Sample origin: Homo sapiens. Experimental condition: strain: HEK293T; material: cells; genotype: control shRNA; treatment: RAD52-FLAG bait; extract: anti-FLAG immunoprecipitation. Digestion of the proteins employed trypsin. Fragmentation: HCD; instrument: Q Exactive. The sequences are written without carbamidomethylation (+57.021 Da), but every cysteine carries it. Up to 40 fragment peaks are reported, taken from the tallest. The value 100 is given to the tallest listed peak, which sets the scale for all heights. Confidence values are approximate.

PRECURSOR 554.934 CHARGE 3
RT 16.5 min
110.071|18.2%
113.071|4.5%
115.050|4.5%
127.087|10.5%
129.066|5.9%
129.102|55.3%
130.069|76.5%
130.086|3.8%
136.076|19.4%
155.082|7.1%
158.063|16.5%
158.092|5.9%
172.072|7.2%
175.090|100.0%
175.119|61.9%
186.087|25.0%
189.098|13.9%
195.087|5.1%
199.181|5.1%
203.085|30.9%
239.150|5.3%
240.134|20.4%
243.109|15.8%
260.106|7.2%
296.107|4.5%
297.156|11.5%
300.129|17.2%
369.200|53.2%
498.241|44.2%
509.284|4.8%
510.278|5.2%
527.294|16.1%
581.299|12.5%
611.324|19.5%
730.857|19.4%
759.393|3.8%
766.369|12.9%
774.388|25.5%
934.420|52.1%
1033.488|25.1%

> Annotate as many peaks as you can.
y1 at 175.119, y3 at 369.200, y4 at 498.241, y5 at 611.324, y6 at 774.388, y7 at 934.420, y8 at 1033.488, y9++ at 581.299, y13++ at 730.857, y14++ at 766.369, b2 at 203.085, b3 at 260.106, y1-NH3 at 158.092, a2 at 175.090, int(GG) at 115.050, int(AG) at 129.066, int(GGG) at 172.072, int(GQ) at 186.087, int(GH) at 195.087, int(GGQ) at 243.109, int(GGGQ) at 300.129, imm. H at 110.071, imm. Y at 136.076

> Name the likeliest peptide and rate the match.
MAGGGQKVCYIEGHR
Match confidence: very high, 99%
Competing matches: none in contention

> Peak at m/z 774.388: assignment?
At m/z 774.388 the ion is y6, which denotes the last 6 residues (YIEGHR), charge 1+.

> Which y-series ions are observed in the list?
y1, y3, y4, y5, y6, y7, y8, y9, y13 and y14.

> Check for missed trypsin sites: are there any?
1 missed, following K7.

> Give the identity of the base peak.
The peak at m/z 175.090 belongs to a2, i.e. the first 2 residues (MA), charge 1+, minus CO.